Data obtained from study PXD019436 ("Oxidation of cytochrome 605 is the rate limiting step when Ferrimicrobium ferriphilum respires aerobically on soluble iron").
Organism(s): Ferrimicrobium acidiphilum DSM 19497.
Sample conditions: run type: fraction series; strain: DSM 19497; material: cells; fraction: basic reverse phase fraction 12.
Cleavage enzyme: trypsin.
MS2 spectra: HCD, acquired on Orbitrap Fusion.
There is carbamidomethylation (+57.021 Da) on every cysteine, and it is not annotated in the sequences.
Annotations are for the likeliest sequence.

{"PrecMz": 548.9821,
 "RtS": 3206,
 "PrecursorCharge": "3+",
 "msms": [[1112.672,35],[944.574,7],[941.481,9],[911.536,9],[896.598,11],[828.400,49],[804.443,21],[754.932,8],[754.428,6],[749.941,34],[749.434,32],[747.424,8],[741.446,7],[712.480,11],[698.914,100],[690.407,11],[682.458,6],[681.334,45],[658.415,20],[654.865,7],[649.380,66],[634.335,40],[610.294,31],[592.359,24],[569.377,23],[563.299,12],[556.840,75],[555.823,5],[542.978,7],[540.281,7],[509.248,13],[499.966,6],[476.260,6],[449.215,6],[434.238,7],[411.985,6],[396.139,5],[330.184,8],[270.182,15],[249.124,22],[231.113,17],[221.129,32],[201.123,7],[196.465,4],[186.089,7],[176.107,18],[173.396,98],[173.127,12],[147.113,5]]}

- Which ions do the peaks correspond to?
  [(698.914, "y14^2+"), (556.840, "y11^2+"), (649.380, "y13^2+"), (1112.672, "y11"), (749.941, "y15^2+ isotope"), (221.129, "a2"), (749.434, "y15^2+"), (592.359, "y12^2+"), (249.124, "b2"), (658.415, "y6"), (231.113, "b2-18"), (173.127, "internal-TV-28"), (690.407, "y14-17^2+"), (330.184, "b3-18"), (201.123, "internal-TV"), (542.978, "precursor-18^3+"), (944.574, "y9"), (186.089, "internal-NA"), (147.113, "y1")]

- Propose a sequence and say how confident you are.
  {"FTVNAPASAKPITSLK": 0.99}

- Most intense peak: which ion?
  The signal at m/z 698.914 corresponds to y14^2+, namely the last 14 residues (VNAPASAKPITSLK), charge 2+.

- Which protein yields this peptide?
  Transposase DDE domain-containing protein (FEAC_29680, A0A0D8FSU1), residues 420 to 435 (other genes whose proteins hold it: 1).

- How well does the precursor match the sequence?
  The mass error is -0.1 ppm, as the calculated m/z is 548.9822.